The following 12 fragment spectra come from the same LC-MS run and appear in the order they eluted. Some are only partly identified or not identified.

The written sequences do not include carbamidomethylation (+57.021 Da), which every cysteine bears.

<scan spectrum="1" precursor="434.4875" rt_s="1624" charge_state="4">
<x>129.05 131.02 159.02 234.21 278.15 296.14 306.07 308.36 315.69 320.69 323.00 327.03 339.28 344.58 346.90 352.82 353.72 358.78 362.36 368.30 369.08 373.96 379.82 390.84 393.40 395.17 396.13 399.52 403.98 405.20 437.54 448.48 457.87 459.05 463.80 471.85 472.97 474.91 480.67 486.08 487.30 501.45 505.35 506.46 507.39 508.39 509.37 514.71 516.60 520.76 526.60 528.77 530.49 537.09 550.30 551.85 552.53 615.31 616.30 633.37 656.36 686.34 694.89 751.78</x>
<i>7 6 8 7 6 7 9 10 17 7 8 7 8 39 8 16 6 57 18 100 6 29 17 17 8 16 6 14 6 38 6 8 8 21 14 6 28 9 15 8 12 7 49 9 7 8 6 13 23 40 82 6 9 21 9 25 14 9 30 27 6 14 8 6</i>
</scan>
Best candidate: SAHKGLKGHDAQGTLSK, 99%
Share of listed intensity explained: 50%
Neutral mass: 1733.921 Da
Stretches of unproven order: G5-H9
Fragment ions: y1-H2O = 129.05 | a2 = 131.02 | b2 = 159.02 | y2 = 234.21 | b3-H2O = 278.15 | b3 = 296.14 | b10+++ = 344.58 | y7++ or b7-H2O++ = 352.82 | b11+++ = 368.30 | y4 = 448.48 | b9++ = 459.05 | b14+++ = 463.80 | y5-H2O = 487.30 | y5 = 505.35 | y5 iso1 = 506.46 | b10++ = 516.60 | y15+++ = 526.60 | b16+++ = 530.49 | y16+++ = 550.30 | b11++ = 551.85 | y6-H2O = 615.31 | y6-NH3 or b12++ = 616.30 | y6 = 633.37 | y13++ = 656.36 | b14++ = 694.89

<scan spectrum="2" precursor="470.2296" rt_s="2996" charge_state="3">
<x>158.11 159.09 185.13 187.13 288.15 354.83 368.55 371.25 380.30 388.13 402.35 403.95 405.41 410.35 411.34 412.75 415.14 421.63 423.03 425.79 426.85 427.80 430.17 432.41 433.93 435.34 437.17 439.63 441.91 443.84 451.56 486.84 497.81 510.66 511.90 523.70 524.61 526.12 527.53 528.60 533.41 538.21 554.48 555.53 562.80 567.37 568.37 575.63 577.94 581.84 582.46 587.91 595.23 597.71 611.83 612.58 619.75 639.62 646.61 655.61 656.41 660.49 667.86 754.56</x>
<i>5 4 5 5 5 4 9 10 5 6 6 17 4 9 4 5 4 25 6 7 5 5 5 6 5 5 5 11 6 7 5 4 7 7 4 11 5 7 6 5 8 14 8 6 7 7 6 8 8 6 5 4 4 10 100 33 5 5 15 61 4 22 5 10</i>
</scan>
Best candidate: VSGGFPEESSKER, 90%
Share of listed intensity explained: 29%
Neutral mass: 1407.667 Da
Stretches of unproven order: G3-E7, E8-S10, K11-R13
Fragment ions: b2 = 187.13 | y6++ = 368.55 | y3 = 432.41 | y11++ = 611.83 | y12++ = 655.61

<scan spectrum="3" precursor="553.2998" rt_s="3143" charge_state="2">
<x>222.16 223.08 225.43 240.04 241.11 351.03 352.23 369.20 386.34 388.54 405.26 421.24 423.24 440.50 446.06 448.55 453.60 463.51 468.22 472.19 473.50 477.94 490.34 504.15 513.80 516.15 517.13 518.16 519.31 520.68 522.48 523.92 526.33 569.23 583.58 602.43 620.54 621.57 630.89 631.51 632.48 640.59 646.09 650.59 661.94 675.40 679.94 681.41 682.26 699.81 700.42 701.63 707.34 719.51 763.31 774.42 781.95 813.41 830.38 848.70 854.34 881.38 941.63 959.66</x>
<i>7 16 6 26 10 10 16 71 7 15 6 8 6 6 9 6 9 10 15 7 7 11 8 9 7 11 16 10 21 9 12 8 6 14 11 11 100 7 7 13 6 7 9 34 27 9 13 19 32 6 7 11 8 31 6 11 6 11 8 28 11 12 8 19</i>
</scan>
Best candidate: EQEVTMLKK, 98%
Share of listed intensity explained: 37%
Neutral mass: 1104.585 Da
Stretches of unproven order: E1-Q2, L7-K8
Fragment ions: b3-H2O = 369.20 | y3 = 388.54 | b4-H2O = 468.22 | y4 = 519.31 | y5 = 620.54 | y5 iso1 = 621.57 | b6-H2O = 700.42 | y6 = 719.51 | b7-H2O = 813.41 | y7 = 848.70 | b8-H2O = 941.63 | b8 = 959.66

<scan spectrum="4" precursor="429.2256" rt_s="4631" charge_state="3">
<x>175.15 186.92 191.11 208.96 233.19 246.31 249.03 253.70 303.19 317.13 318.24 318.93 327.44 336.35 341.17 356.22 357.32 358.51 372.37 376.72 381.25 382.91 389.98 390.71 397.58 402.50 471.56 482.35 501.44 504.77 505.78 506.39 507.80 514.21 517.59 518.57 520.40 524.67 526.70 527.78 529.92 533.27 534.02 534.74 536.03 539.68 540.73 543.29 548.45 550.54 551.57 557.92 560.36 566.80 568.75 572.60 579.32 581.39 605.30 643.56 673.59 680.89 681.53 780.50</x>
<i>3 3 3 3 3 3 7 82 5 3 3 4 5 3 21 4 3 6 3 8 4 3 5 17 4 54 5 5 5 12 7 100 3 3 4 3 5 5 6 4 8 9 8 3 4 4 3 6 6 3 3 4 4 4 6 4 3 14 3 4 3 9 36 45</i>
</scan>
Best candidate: KYYPEVPYAR, 95%
Share of listed intensity explained: 49%
Neutral mass: 1284.655 Da
Stretches of unproven order: K1-E5, P7-Y8
Fragment ions: y1 = 175.15 | y2 = 246.31 | y4++ = 253.70 | b5++ = 341.17 | b6++ = 390.71 | y4 = 506.39 | b5 = 681.53 | b6 = 780.50

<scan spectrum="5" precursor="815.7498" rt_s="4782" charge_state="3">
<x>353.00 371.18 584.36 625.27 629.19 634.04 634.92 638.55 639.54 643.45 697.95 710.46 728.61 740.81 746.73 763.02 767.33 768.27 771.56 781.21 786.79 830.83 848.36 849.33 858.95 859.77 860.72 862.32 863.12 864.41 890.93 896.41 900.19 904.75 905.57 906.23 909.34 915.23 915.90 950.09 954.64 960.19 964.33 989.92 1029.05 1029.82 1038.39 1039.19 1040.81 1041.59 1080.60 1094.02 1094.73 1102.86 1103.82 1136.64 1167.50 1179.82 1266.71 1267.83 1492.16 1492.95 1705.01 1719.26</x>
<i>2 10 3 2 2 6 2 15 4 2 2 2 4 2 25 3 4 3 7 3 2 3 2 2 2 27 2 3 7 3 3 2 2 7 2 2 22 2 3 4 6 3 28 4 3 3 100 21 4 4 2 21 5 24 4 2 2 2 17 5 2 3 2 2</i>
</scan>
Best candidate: LKEPMEPEPKPEGSEEPAVPVR, 99%
Share of listed intensity explained: 59%
Neutral mass: 2444.228 Da
Stretches of unproven order: L1-K2, E3-E6, P7-E8, P9-K10, P11-S14, P17-R22
Fragment ions: y3 or b3 = 371.18 | y12++ = 634.04 | y6 = 638.55 | y6 iso1 = 639.54 | b6-H2O = 710.46 | b6 = 728.61 | y14++ = 746.73 | y16++ = 859.77 | y8 = 896.41 | b16++ = 904.75 | b8 = 954.64 | y19++ or b19++ = 1038.39 | y20-H2O++ or y20-NH3++ = 1094.02 | y20++ = 1102.86 | b10 = 1179.82 | y12 = 1266.71 | y12 iso1 = 1267.83

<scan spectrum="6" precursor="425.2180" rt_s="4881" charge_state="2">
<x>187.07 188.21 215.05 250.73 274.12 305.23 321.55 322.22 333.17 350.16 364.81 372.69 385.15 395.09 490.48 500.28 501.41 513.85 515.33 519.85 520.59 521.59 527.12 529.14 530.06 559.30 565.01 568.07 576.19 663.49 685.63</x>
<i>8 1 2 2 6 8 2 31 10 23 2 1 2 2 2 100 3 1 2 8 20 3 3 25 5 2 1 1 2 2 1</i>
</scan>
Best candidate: unidentified
Neutral mass: 848.421 Da

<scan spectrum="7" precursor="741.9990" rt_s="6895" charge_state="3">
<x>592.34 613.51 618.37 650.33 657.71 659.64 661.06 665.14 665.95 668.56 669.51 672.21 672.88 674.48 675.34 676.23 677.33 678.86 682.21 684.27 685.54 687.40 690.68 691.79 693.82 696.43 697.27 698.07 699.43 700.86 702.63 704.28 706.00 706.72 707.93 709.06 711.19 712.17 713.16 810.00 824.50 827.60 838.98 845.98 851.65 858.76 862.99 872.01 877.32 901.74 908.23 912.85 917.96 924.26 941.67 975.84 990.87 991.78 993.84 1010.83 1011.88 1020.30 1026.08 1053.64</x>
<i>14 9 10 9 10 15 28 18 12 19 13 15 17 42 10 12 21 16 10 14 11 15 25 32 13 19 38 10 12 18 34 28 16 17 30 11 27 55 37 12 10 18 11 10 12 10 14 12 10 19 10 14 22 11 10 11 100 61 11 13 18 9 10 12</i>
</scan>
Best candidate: no peptide assigned
Neutral mass: 2222.975 Da

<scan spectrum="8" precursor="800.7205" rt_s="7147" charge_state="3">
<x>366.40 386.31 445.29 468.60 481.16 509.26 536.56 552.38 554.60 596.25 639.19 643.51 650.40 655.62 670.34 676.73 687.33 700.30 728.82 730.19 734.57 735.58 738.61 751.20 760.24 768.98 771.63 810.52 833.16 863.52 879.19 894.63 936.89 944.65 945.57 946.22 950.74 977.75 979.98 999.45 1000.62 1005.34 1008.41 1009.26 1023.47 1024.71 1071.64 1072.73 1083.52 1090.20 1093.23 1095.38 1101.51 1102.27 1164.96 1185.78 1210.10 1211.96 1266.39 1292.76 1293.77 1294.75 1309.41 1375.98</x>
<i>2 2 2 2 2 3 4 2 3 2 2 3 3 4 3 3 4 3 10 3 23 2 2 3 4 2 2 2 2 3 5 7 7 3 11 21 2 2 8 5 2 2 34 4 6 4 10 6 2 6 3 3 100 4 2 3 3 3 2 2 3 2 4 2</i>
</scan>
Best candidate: AQWGSNMQVTLIPTHDSEVMR, 65%
Neutral mass: 2399.140 Da
Fragment ions: b3 = 386.31 | b10++ = 552.38 | y19-NH3+++ or y19-H2O+++ = 728.82 | y19+++ = 734.57 | y15++ = 879.19 | y17++ = 979.98 | y18++ = 1008.41 | y9 = 1071.64 | y9 iso1 = 1072.73 | y19++ = 1101.51

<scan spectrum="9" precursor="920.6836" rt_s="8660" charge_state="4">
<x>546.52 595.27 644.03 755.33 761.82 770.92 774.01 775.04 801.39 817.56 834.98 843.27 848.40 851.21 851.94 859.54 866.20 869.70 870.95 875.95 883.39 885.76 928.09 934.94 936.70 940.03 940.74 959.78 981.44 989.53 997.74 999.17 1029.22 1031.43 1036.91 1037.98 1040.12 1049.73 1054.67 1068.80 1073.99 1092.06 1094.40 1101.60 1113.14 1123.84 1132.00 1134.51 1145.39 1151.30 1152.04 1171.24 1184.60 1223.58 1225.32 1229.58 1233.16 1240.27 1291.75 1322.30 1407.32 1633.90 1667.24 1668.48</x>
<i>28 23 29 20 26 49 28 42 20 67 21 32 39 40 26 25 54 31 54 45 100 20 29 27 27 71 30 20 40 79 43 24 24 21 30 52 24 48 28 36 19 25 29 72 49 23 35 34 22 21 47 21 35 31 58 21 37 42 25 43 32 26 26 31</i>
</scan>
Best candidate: EVDDLEQWITEKDTVASSSEMGQDFDHVTVLR, 98%
Share of listed intensity explained: 27%
Neutral mass: 3678.705 Da
Stretches of unproven order: D4-L5, E6-E11, K12-D13, A16-S18, G22-Q23, D24-R32
Fragment ions: y11++ = 644.03 | y13++ = 774.01 | y21+++ = 775.04 | b13++ or a7 = 801.39 | b16-H2O++ = 928.09 | y17++ = 940.03 | y18++ = 989.53 | y27+++ = 1036.91 | y19++ = 1040.12 | y9 = 1101.60 | y29+++ = 1113.14 | b20++ = 1132.00 | y30+++ = 1151.30 | y31+++ = 1184.60 | y10 or b10 = 1229.58 | y14 = 1633.90

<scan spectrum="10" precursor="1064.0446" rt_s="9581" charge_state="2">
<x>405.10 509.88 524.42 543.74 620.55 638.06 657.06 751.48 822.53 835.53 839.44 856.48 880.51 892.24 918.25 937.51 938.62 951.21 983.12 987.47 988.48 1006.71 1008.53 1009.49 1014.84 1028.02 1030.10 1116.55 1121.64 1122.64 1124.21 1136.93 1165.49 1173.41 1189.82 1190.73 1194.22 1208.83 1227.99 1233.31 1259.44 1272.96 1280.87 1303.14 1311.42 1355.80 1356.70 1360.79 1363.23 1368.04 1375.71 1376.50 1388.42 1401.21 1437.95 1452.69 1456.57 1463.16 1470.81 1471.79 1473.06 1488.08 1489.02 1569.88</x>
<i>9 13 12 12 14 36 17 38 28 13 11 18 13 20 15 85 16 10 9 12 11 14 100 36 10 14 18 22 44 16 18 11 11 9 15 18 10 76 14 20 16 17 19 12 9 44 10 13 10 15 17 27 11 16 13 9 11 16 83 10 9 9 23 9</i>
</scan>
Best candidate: none found
Neutral mass: 2126.075 Da

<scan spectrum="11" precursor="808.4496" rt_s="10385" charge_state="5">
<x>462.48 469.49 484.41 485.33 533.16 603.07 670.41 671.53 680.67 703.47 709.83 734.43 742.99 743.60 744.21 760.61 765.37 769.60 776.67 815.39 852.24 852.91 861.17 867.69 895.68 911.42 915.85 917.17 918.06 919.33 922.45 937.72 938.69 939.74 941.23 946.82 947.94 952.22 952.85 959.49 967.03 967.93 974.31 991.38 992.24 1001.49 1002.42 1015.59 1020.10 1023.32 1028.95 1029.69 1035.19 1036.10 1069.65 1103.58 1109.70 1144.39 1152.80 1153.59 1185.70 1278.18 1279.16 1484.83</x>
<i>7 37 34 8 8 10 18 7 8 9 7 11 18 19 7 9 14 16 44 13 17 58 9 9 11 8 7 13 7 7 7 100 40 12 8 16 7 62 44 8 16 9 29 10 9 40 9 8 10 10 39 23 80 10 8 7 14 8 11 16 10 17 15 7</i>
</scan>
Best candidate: LRVDPVNFKLLSHSLLVTLASHLPSDFTPAVHASLDK, 99%
Share of listed intensity explained: 43%
Neutral mass: 4037.212 Da
Stretches of unproven order: L1-D4, P5-V6, N7-K9, L10-H13, S14-L16, T18-S21, H22-L23, P24-D26, F27-T28, P29-A30, H32-A33, S34-K37
Fragment ions: y4 = 462.48 | y9++ = 469.49 | b4 = 484.41 | b4 iso1 = 485.33 | y6 = 670.41 | y6 iso1 = 671.53 | b6 = 680.67 | y20+++ = 703.47 | y14++ = 742.99 | b13++ = 760.61 | y7 = 769.60 | b7-H2O = 776.67 | b16++ = 917.17 | y9 = 937.72 | y9 iso1 = 938.69 | b26+++ = 952.22 | b17++ = 967.03 | b9 = 1069.65 | y21++ = 1103.58 | b21++ = 1152.80 | y11 = 1185.70 | b23++ = 1278.18 | y14 = 1484.83

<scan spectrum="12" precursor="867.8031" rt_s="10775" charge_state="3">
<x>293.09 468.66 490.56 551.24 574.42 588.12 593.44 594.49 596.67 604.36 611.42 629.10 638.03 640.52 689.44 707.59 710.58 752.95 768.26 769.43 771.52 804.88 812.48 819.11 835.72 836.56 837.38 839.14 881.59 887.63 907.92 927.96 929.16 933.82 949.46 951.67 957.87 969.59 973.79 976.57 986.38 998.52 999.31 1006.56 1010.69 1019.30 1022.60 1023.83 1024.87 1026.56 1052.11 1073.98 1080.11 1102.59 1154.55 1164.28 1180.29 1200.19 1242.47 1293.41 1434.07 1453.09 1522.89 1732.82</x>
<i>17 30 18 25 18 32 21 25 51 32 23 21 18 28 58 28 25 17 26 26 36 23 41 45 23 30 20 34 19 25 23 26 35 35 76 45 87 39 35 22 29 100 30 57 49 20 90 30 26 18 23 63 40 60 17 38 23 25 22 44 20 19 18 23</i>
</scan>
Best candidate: LKPELAGEELWSLLADFTNVVEK, 90%
Share of listed intensity explained: 16%
Neutral mass: 2600.387 Da
Stretches of unproven order: L1-L14, N19-K23
Fragment ions: y5 = 588.12 | y6 = 689.44 | y7 = 836.56 | y7 iso1 = 837.38 | b9-H2O = 949.46 | y8 = 951.67 | y9 = 1022.60

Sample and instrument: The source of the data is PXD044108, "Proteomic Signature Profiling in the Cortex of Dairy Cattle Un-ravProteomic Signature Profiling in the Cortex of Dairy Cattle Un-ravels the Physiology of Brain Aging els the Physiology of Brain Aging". The biological material was derived from Bos taurus. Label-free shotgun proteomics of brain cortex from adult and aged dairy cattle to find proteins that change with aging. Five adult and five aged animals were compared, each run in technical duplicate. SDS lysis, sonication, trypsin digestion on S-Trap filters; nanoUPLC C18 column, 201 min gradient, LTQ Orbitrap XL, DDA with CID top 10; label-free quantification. Conditions of this sample: material: brain cortex; health: healthy; treatment: aged (16-24 years). Proteins were cut into peptides with trypsin. Which fragmentation method? CID. Fragment tolerance: 0.5 m/z.